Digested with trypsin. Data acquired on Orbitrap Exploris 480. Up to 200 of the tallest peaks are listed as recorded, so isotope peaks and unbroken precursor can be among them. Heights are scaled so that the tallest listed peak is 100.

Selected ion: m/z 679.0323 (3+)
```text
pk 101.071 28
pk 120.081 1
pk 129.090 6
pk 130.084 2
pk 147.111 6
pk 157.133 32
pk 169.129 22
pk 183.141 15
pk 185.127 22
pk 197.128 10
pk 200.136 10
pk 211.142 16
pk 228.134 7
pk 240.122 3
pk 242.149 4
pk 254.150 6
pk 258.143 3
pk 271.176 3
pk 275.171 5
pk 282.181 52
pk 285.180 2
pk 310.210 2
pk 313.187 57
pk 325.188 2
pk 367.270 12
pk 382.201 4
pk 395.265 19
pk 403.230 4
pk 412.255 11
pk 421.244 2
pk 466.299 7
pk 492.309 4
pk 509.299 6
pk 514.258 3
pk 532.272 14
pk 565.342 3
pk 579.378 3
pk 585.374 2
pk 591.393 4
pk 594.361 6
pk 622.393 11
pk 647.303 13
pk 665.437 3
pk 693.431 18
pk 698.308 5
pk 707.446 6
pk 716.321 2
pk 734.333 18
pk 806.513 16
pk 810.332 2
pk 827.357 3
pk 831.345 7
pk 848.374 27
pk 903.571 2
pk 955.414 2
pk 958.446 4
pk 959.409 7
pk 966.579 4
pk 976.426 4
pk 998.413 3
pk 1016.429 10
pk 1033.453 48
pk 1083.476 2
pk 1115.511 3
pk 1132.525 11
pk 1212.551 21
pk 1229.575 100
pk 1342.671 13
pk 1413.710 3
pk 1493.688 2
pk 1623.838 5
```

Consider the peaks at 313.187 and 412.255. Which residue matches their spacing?
That is a gap of 99.068, so it matches valine (V) (residue mass 99.068).

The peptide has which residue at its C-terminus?
Lysine (K)

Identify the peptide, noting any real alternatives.
1. AIQVPLALPVGQNSN[+0.9840]EQQK (near certain)

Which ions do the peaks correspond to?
{"1229.575": "y11", "313.187": "b3", "282.181": "int(PLA)", "1033.453": "y9", "157.133": "a2", "101.071": "Imm-Q", "848.374": "y7", "185.127": "b2", "1212.551": "y11-NH3", "395.265": "int(PLAL)", "693.431": "b7", "734.333": "y6", "211.142": "int(PL)", "806.513": "b8", "532.272": "y4", "647.303": "y5", "1342.671": "y12", "412.255": "b4", "1132.525": "y10", "622.393": "b6", "197.128": "int(VP)", "1016.429": "y9-NH3", "228.134": "int(QV)", "959.409": "y8-NH3", "831.345": "y7-NH3", "147.111": "y1", "254.150": "int(PVG)", "275.171": "y2", "1623.838": "y15", "242.149": "int(IQ)", "976.426": "y8", "403.230": "y3", "514.258": "y4-H2O", "1413.710": "y13", "665.437": "a7", "258.143": "y2-NH3", "716.321": "y6-H2O", "325.188": "int(QVP)", "130.084": "y1-NH3", "903.571": "b9", "310.210": "int(VPL)"}

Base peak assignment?
m/z 1229.575: y11, the last 11 residues (PVGQNSNEQQK), charge 1+.

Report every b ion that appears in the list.
b2, b3, b4, b6, b7, b8 and b9.

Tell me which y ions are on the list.
y1, y2, y3, y4, y5, y6, y7, y8, y9, y10, y11, y12, y13 and y15.

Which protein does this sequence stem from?
Vitellogenin (EOD39_12989, A0A662YPP2, Acipenser ruthenus), residues 1327 to 1345.